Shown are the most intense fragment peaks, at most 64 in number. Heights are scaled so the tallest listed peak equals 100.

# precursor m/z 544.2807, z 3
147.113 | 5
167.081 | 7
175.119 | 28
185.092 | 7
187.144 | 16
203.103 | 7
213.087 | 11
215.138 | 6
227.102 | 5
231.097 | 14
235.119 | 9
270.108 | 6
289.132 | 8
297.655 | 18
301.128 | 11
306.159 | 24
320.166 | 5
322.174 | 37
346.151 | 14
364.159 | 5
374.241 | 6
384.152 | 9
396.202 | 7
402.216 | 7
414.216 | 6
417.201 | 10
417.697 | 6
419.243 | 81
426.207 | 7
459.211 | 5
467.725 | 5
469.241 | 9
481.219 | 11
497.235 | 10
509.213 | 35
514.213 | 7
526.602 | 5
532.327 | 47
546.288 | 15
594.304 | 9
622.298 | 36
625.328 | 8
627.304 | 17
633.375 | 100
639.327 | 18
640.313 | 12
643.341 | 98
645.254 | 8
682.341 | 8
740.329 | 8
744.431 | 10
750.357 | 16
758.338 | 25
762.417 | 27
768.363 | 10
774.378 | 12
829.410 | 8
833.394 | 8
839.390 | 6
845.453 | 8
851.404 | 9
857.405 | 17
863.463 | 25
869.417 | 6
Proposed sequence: EPHYLQTETILMR
Estimated probability: 0.99
Modified residues: none; Calculated monoisotopic mass: 1629.8185 Da; Mass error: +1.1 ppm; Bonds covered: 10 of 12; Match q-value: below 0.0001; From protein: Fructose-1,6-bisphosphatase (Pden_1876, A1B377); Location: 293-305; Species: Paracoccus denitrificans; Residues whose order the peaks leave open: E1-P2, Y4-L5
Labelled peaks: y1+ = 175.12; internal-TI-CO = 187.14; internal-TE-CO = 203.10; internal-TE-H2O = 213.09; internal-TI = 215.14; b2+ = 227.10; internal-TE = 231.10; internal-PH = 235.12; y2-NH3+ = 289.13; internal-HY = 301.13; y2+ = 306.16; b3-H2O+ = 346.15; b3+ = 364.16; y3-NH3+ = 402.22; internal-HYL = 414.22; y3+ = 419.24; b7-H2O++ = 426.21; b4-H2O+ = 509.21; y4+ = 532.33; b5-H2O+ = 622.30; y10-H2O++ = 625.33; y5+ = 633.38; internal-PHYLQ = 639.33; b5+ = 640.31; b6-H2O+ = 750.36; y6+ = 762.42; b6+ = 768.36; y7-H2O+ = 845.45; b7-H2O+ = 851.40; y7+ = 863.46; b7+ = 869.42
Likely interfering peptide: LPEGTEMVMPGDNLK (3+), giving y1+ = 147.11; y3+ = 374.24; y5+ = 546.29; y6+ = 643.34; b7+ = 758.34; y7+ = 774.38; b8+ = 857.41

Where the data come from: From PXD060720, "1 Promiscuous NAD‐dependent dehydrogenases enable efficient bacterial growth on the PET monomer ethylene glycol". The origin of the sample is Paracoccus denitrificans SD1. Sample conditions: material: cells. Enzymatic digestion was performed using trypsin. Spectra from Orbitrap Exploris 480, fragmentation method HCD.